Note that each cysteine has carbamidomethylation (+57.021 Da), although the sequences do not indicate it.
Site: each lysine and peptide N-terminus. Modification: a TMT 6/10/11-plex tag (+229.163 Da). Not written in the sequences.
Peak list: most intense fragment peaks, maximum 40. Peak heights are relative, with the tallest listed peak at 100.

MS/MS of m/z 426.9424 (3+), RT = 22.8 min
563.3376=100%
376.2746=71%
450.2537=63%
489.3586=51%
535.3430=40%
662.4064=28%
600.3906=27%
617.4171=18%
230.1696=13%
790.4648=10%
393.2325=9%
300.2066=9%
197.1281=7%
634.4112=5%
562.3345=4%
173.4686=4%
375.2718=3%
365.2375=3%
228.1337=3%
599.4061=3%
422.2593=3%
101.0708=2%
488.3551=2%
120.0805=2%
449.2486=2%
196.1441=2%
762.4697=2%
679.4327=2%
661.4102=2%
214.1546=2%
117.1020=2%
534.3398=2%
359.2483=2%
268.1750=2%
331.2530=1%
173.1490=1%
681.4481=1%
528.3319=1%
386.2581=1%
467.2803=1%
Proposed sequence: YGIVQIK
Estimated probability: 99%
Other contenders: none found
Molecular formula: C55[13C]8H105N11[15N]2O14 | Monoisotopic mass: 1277.8113 Da | Precursor error: -4.6 ppm | Explained intensity: 89% | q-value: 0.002 | Organism: Chaetomium thermophilum | Neutral mass: 1277.805 Da | Order taken from the database: none
Fragment annotation: 101.0708 -> Imm-Q | 228.1337 -> internal VQ | 230.1696 -> whole tag | 359.2483 -> y1-NH3 | 365.2375 -> a1 | 376.2746 -> y1 | 393.2325 -> b1 | 422.2593 -> a2 | 450.2537 -> b2 | 489.3586 -> y2 | 535.3430 -> a3 | 563.3376 -> b3 | 599.4061 -> y3-H2O | 600.3906 -> y3-NH3 | 617.4171 -> y3 | 634.4112 -> a4 | 662.4064 -> b4 | 762.4697 -> a5 | 790.4648 -> b5

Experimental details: Biological source: Thermochaetoides thermophila. Conditions of this sample: strain: CGMCC 3.17990; material: mycelium; medium: CCM medium; time: 3 days growth; temperature: 30, 50 and 55 °C mixed in one TMT set; fraction: 8. Enzyme: trypsin. Mass spectrometer: Q Exactive Plus. Fragmentation method: HCD.